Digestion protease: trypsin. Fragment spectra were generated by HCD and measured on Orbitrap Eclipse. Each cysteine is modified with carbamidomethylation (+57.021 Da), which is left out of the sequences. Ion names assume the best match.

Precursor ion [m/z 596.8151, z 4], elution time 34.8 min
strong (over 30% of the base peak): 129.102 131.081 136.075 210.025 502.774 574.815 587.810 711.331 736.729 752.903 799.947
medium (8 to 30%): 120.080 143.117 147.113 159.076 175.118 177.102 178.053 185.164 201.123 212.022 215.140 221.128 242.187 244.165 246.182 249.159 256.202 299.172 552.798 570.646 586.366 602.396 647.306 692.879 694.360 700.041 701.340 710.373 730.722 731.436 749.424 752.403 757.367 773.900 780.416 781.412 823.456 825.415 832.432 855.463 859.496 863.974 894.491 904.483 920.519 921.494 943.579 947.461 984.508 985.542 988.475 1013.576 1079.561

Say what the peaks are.
y1 147.113, y5 602.396, y6 731.436, y7 859.496, y9 1013.576, y12(2+) 692.879, y13(2+) 749.424, y14(2+) 799.947, y15(2+) 863.974, y16(2+) 920.519, y18(3+) 700.041, b2 159.076, y1-18 129.102, y15-17(2+) 855.463, a2 131.081

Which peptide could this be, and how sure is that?
1. SAQEEIQTLKDQGPQESLVRK | secure
Apparently also in the isolation window: LGQALTEVYAK (2+), giving b3 299.172, y6 710.373, y7 823.456, y8 894.491